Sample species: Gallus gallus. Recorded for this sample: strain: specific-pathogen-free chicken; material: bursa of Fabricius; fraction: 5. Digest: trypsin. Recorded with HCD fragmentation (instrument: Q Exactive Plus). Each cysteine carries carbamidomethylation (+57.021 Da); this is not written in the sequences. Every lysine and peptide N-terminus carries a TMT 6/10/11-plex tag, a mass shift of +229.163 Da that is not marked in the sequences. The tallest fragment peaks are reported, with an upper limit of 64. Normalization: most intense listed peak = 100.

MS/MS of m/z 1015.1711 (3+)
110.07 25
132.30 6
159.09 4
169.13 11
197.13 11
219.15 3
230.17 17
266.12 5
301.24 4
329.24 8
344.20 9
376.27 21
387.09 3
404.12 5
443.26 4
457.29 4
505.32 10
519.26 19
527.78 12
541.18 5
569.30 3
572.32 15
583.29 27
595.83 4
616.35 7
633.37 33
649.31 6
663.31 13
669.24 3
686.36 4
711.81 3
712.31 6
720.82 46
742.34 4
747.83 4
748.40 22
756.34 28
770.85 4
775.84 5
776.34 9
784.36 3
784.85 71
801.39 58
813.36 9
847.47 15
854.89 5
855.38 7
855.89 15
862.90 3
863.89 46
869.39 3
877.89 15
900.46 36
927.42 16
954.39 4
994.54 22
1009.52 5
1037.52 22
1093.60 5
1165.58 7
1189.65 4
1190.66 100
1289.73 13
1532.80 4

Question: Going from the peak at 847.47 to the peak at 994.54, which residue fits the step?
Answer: The spacing of 147.07 matches phenylalanine (F), whose residue mass is 147.07.

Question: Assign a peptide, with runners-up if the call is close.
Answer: VQDNDVHQCDAGWVPVFVDQEK (high)

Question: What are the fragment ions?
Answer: [(1190.66, "y8"), (784.85, "b12++"), (801.39, "b5"), (720.82, "b10++"), (900.46, "b6"), (633.37, "y3"), (756.34, "b11++"), (583.29, "b8++"), (110.07, "immonium H"), (748.40, "y4"), (994.54, "y6"), (1037.52, "b7"), (376.27, "y1"), (519.26, "b7++"), (230.17, "tag ion"), (927.42, "b14++"), (572.32, "b3"), (877.89, "b13++"), (847.47, "y5"), (1289.73, "y9"), (663.31, "b9++"), (169.13, "internal VP-CO"), (197.13, "internal VP"), (505.32, "y2"), (344.20, "internal PVF"), (776.34, "b12-NH3++"), (329.24, "b1"), (616.35, "y3-NH3"), (1165.58, "b8"), (712.31, "b10-NH3++"), (266.12, "internal HQ"), (1093.60, "y7"), (404.12, "internal QCD"), (775.84, "b12-H2O++"), (1009.52, "a7"), (541.18, "internal HQCD"), (301.24, "a1"), (595.83, "y8++"), (457.29, "b2"), (747.83, "b11-NH3++"), (686.36, "b4"), (443.26, "internal VPVF"), (159.09, "immonium W"), (711.81, "b10-H2O++")]